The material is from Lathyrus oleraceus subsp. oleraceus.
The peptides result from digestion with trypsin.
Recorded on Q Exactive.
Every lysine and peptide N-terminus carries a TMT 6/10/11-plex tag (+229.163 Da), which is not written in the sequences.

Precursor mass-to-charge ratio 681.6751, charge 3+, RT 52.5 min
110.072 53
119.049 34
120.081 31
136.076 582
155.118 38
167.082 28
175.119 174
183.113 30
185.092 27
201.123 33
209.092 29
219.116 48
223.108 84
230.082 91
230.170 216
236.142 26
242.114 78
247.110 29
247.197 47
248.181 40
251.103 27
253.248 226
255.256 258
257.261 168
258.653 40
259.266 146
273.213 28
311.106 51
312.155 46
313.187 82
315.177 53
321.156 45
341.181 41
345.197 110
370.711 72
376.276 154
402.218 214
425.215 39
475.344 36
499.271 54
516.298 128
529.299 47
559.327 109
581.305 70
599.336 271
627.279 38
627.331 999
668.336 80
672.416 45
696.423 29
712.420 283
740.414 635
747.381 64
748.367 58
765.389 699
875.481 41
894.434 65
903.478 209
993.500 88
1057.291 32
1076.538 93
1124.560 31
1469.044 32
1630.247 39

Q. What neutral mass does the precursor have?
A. It is 2042.003 Da, since (m/z − 1.00728) × 3 gives that value.

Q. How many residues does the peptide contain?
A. The peptide is 16 residues long.

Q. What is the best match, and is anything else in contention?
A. DGPQLYM[Oxidation]VEPSGVSYR [99%]

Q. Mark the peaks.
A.
| m/z | ion |
|---|---|
| 136.08 | Imm-Y |
| 167.08 | int. PS-18 |
| 175.12 | y1 |
| 185.09 | int. PS |
| 219.12 | int. M[Oxidation]V-28 |
| 223.11 | int. SY-28 |
| 230.17 | tag ion |
| 242.11 | int. PSG |
| 247.11 | int. M[Oxidation]V |
| 251.10 | int. SY |
| 311.11 | int. YM[Oxidation] |
| 321.16 | y2-17 |
| 341.18 | int. PSGV |
| 345.20 | b1 |
| 402.22 | b2 |
| 425.22 | y3 |
| 499.27 | b3 |
| 581.31 | y5 |
| 599.34 | a4 |
| 627.33 | b4 |
| 668.34 | y6 |
| 712.42 | a5 |
| 740.41 | b5 |
| 747.38 | y7-18 |
| 748.37 | y7-17 |
| 765.39 | y7 |
| 875.48 | a6 |
| 894.43 | y8 |
| 903.48 | b6 |
| 993.50 | y9 |
| 1076.54 | y10-64 |